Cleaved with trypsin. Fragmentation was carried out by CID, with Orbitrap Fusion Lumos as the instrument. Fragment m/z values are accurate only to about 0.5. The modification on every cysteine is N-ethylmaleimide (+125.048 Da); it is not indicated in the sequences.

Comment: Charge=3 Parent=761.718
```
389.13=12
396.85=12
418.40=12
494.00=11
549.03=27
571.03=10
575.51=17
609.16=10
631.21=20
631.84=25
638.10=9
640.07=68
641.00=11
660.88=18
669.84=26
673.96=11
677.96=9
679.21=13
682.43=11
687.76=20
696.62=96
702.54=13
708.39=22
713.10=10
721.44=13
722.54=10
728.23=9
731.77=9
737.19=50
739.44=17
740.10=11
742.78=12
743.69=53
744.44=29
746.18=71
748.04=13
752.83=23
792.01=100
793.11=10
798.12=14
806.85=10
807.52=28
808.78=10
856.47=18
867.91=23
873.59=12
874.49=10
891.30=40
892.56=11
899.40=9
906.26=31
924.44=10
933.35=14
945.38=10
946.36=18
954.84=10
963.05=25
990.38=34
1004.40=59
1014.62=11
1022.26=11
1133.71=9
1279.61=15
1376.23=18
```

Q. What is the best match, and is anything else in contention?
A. GTTVLVVTHNQEIVNEMNER (0.99)

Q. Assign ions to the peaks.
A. 549.03 -> y4 | 571.03 -> b6 | 631.21 -> y10++ or b12-H2O++ | 640.07 -> b12++ | 696.62 -> b13++ | 742.78 -> y19+++ | 746.18 -> b14++ | 792.01 -> y6 | 793.11 -> y6 iso1 | 807.52 -> y13++ | 867.91 -> b16++ | 891.30 -> y7 | 906.26 -> y15++ | 933.35 -> b17++ | 963.05 -> y16++ | 990.38 -> b18++ | 1004.40 -> y8 | 1022.26 -> b10 | 1279.61 -> b12

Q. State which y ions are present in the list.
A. y4, y6, y7, y8, y13, y15, y16 and y19.

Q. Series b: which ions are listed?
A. b6, b10, b12, b13, b14, b16, b17 and b18.

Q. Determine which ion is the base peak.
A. Ion: y6. m/z: 792.01. Corresponds to the last 6 residues (NEMNER), charge 1+.